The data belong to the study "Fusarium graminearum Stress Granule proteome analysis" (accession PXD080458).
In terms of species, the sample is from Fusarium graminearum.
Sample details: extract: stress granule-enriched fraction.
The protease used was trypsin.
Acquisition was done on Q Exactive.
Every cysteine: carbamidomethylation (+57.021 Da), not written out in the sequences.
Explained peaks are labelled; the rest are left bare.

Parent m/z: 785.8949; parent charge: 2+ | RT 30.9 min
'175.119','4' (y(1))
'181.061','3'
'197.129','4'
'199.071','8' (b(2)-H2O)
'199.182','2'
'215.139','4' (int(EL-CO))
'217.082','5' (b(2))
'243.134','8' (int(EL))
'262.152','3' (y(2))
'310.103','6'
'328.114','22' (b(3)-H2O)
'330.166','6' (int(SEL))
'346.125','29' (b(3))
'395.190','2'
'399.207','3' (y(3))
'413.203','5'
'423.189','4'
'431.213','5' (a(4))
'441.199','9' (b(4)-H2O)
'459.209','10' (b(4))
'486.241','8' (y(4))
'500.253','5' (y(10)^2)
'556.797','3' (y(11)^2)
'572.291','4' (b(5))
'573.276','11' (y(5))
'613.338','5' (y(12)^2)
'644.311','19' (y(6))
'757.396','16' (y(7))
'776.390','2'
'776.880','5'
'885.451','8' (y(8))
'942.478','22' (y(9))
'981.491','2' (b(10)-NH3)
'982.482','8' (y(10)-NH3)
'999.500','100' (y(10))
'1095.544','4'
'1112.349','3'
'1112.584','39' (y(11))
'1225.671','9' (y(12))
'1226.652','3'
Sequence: ESELLGGQLASSHSR
Probability correct: 0.99
Theoretical neutral mass: 1569.7747 Da; Intensity explained: 89%; Bonds covered: 13 of 14; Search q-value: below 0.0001; Neutral mass: 1569.775 Da; Order not fixed by the main ion series: E1-S2